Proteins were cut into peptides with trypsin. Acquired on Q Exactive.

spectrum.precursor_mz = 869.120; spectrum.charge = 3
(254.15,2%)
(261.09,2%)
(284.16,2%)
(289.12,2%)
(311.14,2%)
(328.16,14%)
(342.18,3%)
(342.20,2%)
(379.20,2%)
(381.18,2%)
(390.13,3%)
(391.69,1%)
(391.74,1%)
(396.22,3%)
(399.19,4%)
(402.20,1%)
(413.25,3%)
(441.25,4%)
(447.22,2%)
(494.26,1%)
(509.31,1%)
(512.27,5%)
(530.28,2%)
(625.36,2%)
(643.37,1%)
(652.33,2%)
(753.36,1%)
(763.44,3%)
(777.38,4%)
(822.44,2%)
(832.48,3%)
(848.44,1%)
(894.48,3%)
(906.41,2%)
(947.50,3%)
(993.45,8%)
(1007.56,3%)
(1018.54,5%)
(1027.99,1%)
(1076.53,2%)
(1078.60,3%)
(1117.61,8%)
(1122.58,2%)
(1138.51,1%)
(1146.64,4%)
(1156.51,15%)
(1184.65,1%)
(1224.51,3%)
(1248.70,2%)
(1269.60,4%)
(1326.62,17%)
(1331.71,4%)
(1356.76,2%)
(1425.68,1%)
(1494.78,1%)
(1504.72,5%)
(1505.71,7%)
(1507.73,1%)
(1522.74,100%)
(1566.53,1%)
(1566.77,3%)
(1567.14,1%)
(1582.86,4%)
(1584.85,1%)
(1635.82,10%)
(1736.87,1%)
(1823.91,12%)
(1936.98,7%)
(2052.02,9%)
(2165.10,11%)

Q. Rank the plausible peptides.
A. VNNILDISTLPVGLYSESKDENGK
Conf.: confident, 99%

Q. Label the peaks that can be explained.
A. 254.15 (internal PVG), 311.14 (b3-NH3+), 328.16 (b3+), 342.18 (internal NNI), 342.20 (internal ILD), 413.25 (a4+), 441.25 (b4+), 447.22 (y4+), 652.33 (b6-NH3+), 753.36 (y14-NH3++), 777.38 (y7+), 906.41 (y8+), 993.45 (y9+), 1138.51 (y10-H2O+), 1156.51 (y10+), 1269.60 (y11+), 1326.62 (y12+), 1425.68 (y13+), 1504.72 (y14-H2O+), 1505.71 (y14-NH3+), 1522.74 (y14+), 1635.82 (y15+), 1736.87 (y16+), 1823.91 (y17+), 1936.98 (y18+), 2052.02 (y19+), 2165.10 (y20+)

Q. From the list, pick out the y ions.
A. y4, y7, y8, y9, y10, y11, y12, y13, y14, y15, y16, y17, y18, y19 and y20.

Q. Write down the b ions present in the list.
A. b3 and b4.